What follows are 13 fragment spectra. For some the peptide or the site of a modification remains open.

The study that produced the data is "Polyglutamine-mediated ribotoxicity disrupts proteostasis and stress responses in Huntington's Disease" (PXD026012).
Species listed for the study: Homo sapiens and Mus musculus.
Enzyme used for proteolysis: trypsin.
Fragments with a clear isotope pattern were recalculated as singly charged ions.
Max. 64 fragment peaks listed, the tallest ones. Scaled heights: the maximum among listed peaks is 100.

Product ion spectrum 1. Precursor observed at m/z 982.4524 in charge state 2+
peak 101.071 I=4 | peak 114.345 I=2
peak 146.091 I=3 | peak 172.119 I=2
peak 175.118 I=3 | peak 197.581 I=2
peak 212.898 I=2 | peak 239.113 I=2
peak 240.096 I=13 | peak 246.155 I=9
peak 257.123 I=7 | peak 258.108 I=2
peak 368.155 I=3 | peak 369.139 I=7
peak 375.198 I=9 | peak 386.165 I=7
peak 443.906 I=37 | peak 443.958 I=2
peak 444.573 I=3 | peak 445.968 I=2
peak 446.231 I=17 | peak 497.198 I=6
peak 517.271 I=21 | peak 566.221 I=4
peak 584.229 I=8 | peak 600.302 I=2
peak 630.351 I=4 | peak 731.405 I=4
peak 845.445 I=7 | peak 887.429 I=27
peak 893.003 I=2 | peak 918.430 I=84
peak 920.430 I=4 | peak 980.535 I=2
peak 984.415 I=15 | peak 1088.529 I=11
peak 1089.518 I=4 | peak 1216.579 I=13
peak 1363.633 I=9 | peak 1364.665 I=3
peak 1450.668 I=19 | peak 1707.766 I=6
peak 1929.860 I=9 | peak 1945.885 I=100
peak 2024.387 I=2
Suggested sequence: QQEQSFQDQNTLAAEAR
Probability correct: 90%
Mods: none; Monoisotopic mass: 1962.9031 Da; Backbone bonds with an ion: 15 of 16; Neutral mass: 1962.890 Da; Order not shown by the fragments: D8-Q9
Peak labels: 101.071 -> a1, 175.118 -> y1, 239.113 -> b2-H2O, 240.096 -> b2-NH3, 246.155 -> y2, 257.123 -> b2, 258.108 -> int. QE, 368.155 -> b3-H2O, 369.139 -> b3-NH3, 375.198 -> y3, 386.165 -> b3, 446.231 -> y4, 497.198 -> b4-NH3, 517.271 -> y5, 584.229 -> b5-NH3, 630.351 -> y6, 731.405 -> y7, 845.445 -> y8, 918.430 -> y16++, 1088.529 -> y10, 1216.579 -> y11, 1363.633 -> y12, 1450.668 -> y13, 1707.766 -> y15

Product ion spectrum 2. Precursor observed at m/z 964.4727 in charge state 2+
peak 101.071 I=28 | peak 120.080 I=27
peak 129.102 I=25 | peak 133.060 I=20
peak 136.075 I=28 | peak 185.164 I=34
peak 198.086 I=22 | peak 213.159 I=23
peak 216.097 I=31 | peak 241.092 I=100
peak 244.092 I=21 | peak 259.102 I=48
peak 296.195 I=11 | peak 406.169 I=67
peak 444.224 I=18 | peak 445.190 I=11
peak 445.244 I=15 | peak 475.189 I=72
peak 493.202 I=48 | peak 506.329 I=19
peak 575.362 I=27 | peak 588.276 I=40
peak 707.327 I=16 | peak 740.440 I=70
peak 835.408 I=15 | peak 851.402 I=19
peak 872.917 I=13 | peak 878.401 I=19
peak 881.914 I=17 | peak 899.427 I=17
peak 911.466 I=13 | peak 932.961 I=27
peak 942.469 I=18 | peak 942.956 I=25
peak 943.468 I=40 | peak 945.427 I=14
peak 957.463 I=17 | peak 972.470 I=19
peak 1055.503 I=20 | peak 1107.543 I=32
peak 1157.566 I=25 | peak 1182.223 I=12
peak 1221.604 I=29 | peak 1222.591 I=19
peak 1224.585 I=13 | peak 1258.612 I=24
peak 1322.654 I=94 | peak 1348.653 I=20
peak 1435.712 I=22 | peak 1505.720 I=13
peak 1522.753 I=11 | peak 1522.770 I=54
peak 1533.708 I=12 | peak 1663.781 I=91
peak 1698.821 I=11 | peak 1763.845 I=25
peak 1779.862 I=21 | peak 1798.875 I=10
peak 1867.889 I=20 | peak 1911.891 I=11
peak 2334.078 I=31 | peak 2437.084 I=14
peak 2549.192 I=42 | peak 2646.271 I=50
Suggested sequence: (carb)-SQFSLTNGM(ox)YPHKLVF
Probability correct: 90%
Mods: carbamylation on the N-terminus and oxidation on M9; Monoisotopic mass: 1926.9298 Da; Backbone bonds with an ion: 11 of 15; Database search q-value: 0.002; Neutral mass: 1926.931 Da; Order not shown by the fragments: S1-Q2, M9-Y10, P11-H12, K13-L14
Peak labels: 101.071 -> imm Q, 120.080 -> imm F, 136.075 -> imm Y, 185.164 -> int. LV-CO, 198.086 -> int. TN-H2O, 213.159 -> int. LV, 216.097 -> int. TN, 241.092 -> b2-H2O, 259.102 -> b2, 406.169 -> b3, 475.189 -> b4-H2O, 493.202 -> b4, 506.329 -> y4, 575.362 -> int. PHKLV, 588.276 -> b5-H2O, 707.327 -> b6, 740.440 -> y6, 835.408 -> y14++, 872.917 -> b15-H2O++, 878.401 -> b8, 881.914 -> b15++, 1107.543 -> y9, 1221.604 -> y10, 1322.654 -> y11, 1435.712 -> y12, 1505.720 -> y13-NH3, 1522.770 -> y13, 1663.781 -> b14, 1779.862 -> y15-H2O

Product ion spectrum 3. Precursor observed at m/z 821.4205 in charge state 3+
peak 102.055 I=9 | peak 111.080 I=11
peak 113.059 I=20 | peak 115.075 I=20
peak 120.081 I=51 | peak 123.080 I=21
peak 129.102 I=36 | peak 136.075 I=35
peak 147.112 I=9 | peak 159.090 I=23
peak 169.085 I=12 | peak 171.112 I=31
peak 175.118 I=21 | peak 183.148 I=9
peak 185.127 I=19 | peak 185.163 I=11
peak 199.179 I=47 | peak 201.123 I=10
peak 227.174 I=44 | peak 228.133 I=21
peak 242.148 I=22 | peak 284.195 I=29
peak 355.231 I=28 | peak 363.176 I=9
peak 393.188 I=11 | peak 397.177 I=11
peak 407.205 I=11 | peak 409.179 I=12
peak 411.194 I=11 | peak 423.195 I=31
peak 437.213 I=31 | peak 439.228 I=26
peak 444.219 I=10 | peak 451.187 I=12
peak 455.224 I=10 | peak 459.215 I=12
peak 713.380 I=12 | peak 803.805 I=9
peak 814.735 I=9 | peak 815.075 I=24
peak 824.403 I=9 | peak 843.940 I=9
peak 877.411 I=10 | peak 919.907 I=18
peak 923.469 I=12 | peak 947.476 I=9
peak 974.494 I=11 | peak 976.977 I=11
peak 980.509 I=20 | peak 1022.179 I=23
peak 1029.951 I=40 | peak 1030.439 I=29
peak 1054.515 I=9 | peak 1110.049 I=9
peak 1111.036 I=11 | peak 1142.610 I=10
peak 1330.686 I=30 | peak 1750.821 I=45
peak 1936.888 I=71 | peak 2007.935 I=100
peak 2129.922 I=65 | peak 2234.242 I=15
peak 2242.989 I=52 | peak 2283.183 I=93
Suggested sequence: GILAVAWSM(ox)ADPELLLSC(cam)GKDAK with an M+1 precursor
Probability correct: 55%
Other candidates: GILAVAW(ox)SMADPELLLSC(cam)GKDAK with an M+1 precursor (30%)
Neutral mass: 2461.240 Da (M+1 peak)
Peak labels (top candidate): 102.055 -> imm E, 129.102 -> y1-H2O, 147.112 -> y1, 159.090 -> imm W, 171.112 -> b2, 201.123 -> y2-NH3, 242.148 -> int. AVA, 284.195 -> b3, 355.231 -> b4, 444.219 -> int. VAWS, 815.075 -> precursor-H2O+++, 974.494 -> y9-NH3, 1330.686 -> y12, 1750.821 -> y16, 1936.888 -> y17, 2007.935 -> y18

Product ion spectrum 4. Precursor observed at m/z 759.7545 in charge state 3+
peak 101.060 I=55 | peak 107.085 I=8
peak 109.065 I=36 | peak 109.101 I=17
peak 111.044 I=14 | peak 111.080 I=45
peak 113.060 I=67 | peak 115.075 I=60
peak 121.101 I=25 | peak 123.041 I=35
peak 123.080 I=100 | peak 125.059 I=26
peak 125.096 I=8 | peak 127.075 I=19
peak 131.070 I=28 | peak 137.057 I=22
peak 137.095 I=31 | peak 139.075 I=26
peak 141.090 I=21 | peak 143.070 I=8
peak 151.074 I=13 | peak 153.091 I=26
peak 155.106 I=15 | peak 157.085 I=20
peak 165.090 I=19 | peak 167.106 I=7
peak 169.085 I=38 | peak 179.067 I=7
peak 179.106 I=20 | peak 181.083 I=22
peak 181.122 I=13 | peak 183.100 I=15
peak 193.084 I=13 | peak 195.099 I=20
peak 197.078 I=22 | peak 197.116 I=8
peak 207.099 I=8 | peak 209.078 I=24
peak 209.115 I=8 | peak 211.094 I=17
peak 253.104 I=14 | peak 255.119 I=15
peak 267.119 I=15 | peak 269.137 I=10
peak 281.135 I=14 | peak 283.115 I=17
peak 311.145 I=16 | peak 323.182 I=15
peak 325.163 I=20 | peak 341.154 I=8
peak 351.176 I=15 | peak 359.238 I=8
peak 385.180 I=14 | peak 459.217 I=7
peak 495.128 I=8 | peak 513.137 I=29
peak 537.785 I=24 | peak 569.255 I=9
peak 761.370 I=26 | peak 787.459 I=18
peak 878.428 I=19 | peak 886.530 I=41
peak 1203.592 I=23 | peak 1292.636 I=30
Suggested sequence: (carb)-VHAELADVLTEAVVDSILAIR
Probability correct: 35%
Neutral mass: 2276.242 Da
Peak labels: 323.182 -> a3, 351.176 -> b3, 359.238 -> y3, 537.785 -> b10-H2O++, 787.459 -> y7, 878.428 -> b8, 886.530 -> y8, 1203.592 -> b11-H2O, 1292.636 -> b12

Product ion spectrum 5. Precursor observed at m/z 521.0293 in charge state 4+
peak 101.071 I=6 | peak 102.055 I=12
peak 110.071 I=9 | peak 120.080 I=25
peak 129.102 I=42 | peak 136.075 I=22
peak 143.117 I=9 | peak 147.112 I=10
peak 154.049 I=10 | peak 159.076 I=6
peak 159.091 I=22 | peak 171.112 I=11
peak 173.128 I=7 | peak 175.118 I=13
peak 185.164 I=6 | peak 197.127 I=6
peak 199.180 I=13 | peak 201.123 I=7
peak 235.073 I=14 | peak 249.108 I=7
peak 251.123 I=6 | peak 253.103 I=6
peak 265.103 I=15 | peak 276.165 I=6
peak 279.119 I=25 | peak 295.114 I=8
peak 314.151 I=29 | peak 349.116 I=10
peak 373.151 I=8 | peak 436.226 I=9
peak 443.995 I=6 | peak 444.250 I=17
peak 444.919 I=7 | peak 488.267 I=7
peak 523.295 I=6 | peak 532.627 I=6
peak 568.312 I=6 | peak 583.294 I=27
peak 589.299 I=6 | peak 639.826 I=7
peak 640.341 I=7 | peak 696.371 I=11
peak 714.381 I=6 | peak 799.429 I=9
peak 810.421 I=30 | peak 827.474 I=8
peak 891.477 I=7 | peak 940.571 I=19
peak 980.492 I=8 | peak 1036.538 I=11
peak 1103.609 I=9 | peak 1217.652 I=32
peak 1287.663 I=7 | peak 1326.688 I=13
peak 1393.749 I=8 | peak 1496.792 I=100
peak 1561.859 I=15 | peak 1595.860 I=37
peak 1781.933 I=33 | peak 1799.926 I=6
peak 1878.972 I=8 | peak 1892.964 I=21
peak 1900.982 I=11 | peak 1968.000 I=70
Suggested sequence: unknown
Neutral mass: 2080.088 Da

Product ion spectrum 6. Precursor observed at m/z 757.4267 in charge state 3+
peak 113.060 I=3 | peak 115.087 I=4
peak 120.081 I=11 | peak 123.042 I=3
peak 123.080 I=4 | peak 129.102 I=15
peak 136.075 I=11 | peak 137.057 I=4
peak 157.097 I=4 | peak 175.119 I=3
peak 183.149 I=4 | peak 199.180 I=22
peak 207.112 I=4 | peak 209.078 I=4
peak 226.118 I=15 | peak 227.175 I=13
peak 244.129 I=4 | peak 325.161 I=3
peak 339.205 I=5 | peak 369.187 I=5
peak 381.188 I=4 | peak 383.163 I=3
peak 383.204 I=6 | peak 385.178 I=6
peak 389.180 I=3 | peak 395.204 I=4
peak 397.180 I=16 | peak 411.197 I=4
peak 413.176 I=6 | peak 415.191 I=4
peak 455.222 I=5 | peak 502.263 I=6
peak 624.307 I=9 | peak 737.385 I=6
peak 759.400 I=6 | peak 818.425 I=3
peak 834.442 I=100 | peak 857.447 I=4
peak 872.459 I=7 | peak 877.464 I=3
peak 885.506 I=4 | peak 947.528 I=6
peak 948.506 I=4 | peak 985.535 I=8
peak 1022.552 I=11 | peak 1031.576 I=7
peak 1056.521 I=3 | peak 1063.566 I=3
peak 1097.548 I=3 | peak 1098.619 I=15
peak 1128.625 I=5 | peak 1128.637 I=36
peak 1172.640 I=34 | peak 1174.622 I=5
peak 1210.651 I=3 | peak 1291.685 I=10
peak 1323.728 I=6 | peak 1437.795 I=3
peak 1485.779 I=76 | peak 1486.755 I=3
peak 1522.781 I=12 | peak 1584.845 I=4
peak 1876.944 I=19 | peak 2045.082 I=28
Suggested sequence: LLGW(diox)IQNKLPQLPITNFSR
Probability correct: 90%
Mods: dioxidation on W4; Monoisotopic mass: 2269.2583 Da; Backbone bonds with an ion: 10 of 18; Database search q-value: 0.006; Neutral mass: 2269.258 Da; Order not shown by the fragments: G3-W4, I5-N7, P10-Q11, T15-S18
Peak labels: 120.081 -> imm F, 175.119 -> y1, 199.180 -> a2, 227.175 -> b2, 389.180 -> int. LGW(diox), 502.263 -> b4, 624.307 -> y5, 737.385 -> y6, 834.442 -> y7, 857.447 -> b7, 947.528 -> y8, 985.535 -> b8, 1022.552 -> y17++, 1098.619 -> b9, 1172.640 -> y10, 1323.728 -> b11

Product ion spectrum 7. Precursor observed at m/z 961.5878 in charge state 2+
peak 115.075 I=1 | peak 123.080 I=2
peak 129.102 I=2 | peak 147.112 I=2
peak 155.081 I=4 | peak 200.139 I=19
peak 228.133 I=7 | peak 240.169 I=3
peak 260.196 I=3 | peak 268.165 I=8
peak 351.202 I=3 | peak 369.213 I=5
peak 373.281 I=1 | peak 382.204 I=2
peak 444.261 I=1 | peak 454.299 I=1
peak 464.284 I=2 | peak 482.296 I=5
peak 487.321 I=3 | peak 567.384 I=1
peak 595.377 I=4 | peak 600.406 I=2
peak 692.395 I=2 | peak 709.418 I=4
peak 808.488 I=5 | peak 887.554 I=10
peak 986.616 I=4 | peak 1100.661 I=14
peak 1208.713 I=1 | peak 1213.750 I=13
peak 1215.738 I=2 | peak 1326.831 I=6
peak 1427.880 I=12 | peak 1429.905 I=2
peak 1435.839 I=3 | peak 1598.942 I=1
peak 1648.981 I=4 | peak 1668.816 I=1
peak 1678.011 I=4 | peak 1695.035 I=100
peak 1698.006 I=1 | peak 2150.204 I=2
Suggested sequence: NIPGITLLNVSK(lac)LNILK
Probability correct: 75%
Neutral mass: 1921.161 Da
Peak labels: 129.102 -> y1-H2O, 147.112 -> y1, 155.081 -> int. PG, 200.139 -> a2, 228.133 -> b2, 260.196 -> y2, 268.165 -> int. IPG, 369.213 -> int. PGIT, 373.281 -> y3, 382.204 -> b4, 454.299 -> int. LNIL, 482.296 -> int. PGITL, 487.321 -> y4, 595.377 -> int. PGITLL, 600.406 -> y5, 692.395 -> b7-NH3, 709.418 -> b7, 887.554 -> y7, 986.616 -> y8, 1100.661 -> y9, 1213.750 -> y10, 1326.831 -> y11, 1427.880 -> y12, 1435.839 -> b13, 1678.011 -> y15-NH3, 1695.035 -> y15

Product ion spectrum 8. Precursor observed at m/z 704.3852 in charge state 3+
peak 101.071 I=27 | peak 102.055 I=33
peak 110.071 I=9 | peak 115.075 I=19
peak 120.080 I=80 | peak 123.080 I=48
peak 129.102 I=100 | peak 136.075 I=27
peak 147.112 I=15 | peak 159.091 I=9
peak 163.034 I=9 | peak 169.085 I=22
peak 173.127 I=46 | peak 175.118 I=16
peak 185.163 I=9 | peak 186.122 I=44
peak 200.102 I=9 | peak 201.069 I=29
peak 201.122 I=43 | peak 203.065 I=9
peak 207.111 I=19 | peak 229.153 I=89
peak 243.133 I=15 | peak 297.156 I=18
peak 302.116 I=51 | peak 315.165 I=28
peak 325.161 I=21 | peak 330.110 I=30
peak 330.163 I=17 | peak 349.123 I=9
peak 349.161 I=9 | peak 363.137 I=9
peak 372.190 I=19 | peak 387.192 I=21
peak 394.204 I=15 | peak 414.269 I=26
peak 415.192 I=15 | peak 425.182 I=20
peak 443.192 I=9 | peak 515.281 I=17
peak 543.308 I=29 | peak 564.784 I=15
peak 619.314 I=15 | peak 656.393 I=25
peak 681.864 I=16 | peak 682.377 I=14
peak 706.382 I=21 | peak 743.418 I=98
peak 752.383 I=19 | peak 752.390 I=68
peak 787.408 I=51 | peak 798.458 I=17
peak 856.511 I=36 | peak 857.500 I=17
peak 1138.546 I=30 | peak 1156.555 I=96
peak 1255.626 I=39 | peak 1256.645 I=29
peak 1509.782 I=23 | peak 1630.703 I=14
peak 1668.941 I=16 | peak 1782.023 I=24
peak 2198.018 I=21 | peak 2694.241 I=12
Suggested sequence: unassigned
Neutral mass: 2110.134 Da

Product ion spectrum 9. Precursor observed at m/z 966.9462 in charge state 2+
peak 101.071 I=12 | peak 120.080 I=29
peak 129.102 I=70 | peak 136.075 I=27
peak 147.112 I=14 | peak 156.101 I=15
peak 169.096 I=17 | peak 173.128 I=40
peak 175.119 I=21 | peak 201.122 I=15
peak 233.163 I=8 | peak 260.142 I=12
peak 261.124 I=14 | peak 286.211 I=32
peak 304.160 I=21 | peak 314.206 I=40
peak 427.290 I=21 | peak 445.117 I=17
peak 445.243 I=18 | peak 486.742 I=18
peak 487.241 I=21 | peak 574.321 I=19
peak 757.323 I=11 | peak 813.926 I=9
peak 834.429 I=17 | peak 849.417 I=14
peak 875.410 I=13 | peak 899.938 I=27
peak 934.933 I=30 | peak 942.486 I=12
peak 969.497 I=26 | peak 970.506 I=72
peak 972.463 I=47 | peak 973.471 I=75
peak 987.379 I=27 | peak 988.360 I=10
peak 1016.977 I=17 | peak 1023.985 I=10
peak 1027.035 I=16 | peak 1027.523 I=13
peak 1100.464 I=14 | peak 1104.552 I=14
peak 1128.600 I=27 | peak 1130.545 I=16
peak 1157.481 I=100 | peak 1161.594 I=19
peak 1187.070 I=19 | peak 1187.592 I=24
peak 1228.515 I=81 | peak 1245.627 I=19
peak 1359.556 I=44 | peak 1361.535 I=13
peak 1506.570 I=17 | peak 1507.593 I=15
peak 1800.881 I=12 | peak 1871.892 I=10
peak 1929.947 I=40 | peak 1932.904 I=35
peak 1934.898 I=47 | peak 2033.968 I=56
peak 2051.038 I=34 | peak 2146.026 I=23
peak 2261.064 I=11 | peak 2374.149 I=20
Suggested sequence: K(lac)LLM(ox)MAGIDDC(cam)YTSAR
Probability correct: 75%
Neutral mass: 1931.878 Da
Peak labels: 136.075 -> imm Y, 173.128 -> a1, 175.119 -> y1, 286.211 -> a2, 314.206 -> b2, 427.290 -> b3, 574.321 -> b4, 757.323 -> y6, 987.379 -> y8, 1100.464 -> y9, 1157.481 -> y10, 1228.515 -> y11, 1359.556 -> y12, 1506.570 -> y13

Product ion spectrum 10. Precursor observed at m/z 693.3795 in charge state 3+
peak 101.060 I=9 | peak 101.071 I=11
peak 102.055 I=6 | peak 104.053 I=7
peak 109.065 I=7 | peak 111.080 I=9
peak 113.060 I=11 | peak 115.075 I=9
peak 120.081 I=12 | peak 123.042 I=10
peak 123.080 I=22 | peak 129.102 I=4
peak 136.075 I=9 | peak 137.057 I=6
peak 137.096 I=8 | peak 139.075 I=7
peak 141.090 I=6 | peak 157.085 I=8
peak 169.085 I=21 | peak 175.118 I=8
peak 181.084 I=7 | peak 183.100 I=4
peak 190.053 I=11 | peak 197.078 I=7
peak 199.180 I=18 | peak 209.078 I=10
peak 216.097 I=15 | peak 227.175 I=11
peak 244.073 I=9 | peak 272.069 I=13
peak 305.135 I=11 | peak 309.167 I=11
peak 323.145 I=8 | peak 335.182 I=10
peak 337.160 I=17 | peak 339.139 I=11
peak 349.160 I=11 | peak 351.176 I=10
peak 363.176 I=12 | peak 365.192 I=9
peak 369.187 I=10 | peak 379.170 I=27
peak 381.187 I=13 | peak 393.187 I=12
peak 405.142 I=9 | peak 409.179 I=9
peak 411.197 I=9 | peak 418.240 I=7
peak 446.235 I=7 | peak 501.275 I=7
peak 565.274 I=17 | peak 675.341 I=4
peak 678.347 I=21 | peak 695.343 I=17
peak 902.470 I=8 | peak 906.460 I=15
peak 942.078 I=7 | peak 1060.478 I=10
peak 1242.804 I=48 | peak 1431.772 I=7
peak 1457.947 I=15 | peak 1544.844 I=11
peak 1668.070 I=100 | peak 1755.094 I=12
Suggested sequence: ILPFLSTEQAADILM(ox)ATAR with an M+1 precursor
Probability correct: 75%
Neutral mass: 2077.117 Da (M+1 peak)
Peak labels: 101.071 -> imm Q, 102.055 -> imm E, 104.053 -> imm M, 120.081 -> imm F, 175.118 -> y1, 199.180 -> a2, 227.175 -> b2, 418.240 -> y4, 501.275 -> y5-CH4SO, 565.274 -> y5, 906.460 -> y8

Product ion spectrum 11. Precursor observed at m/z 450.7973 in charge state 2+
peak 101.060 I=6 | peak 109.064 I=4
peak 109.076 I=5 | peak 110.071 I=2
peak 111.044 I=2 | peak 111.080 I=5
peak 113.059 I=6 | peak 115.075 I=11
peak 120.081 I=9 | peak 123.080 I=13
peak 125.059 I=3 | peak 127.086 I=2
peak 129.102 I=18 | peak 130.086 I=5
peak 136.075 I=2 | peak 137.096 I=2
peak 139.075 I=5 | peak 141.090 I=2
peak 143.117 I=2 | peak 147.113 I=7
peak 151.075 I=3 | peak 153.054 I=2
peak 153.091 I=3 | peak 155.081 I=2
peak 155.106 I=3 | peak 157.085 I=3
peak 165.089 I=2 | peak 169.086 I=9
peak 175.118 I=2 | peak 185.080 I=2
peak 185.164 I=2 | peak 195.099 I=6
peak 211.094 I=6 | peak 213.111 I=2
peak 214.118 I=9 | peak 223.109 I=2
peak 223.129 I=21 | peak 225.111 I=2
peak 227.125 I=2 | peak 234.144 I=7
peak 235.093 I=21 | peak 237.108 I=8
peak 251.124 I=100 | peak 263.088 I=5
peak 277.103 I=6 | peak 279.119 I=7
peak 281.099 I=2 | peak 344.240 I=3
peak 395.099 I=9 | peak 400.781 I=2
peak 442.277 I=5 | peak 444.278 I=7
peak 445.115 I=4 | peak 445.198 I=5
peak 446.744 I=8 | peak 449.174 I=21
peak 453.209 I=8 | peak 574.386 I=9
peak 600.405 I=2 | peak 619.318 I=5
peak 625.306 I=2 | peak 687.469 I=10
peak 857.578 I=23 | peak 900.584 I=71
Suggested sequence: (carb)-GLIKLVSK
Probability correct: 40%
Neutral mass: 899.580 Da
Peak labels: 129.102 -> y1-H2O, 130.086 -> y1-NH3, 147.113 -> y1, 214.118 -> b2, 234.144 -> y2, 344.240 -> y6++, 400.781 -> y7++, 442.277 -> precursor-NH3++, 574.386 -> y5, 687.469 -> y6, 900.584 -> precursor

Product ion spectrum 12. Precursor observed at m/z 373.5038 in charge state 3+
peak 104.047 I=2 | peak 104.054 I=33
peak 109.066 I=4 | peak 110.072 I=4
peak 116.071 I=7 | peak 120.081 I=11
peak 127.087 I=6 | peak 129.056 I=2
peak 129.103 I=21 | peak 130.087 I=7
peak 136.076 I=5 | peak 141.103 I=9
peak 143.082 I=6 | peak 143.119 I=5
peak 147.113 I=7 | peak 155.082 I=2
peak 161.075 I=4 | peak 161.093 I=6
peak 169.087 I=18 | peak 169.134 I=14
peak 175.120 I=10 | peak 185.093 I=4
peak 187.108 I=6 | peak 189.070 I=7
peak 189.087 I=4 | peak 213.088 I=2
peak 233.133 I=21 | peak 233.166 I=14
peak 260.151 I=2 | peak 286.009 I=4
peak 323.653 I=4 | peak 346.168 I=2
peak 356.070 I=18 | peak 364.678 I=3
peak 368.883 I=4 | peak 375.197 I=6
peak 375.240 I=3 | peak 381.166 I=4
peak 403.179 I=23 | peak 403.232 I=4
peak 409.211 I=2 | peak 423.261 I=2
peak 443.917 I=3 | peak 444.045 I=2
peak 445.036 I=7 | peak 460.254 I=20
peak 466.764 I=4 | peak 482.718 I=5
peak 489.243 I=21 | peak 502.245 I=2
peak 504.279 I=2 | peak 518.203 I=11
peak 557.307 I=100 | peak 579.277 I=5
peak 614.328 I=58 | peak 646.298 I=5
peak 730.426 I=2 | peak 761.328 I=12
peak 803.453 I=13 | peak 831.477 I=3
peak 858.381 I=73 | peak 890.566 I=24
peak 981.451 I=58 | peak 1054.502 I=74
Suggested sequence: no peptide assigned
Neutral mass: 1117.490 Da

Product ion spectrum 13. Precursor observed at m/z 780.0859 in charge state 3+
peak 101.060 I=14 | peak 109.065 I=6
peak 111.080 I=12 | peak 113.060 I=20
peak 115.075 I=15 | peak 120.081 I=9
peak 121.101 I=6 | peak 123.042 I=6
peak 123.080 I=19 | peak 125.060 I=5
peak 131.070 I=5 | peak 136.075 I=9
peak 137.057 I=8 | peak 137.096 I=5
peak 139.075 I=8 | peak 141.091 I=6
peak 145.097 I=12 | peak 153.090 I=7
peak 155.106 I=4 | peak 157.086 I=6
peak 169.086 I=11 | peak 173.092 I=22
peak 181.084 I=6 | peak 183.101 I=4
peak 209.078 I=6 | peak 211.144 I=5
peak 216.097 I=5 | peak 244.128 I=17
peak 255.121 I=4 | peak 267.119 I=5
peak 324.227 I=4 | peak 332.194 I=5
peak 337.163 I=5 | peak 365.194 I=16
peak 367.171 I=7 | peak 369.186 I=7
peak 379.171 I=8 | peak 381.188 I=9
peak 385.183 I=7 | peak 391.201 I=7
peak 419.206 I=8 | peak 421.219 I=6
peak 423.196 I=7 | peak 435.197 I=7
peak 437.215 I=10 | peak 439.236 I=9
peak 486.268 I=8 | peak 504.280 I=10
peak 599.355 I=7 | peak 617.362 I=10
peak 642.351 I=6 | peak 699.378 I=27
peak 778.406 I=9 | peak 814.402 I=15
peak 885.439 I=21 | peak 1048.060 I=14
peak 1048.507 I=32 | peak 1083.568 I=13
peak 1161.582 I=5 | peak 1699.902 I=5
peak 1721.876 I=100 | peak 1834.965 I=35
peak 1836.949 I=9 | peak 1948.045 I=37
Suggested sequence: no reliable match
Neutral mass: 2337.236 Da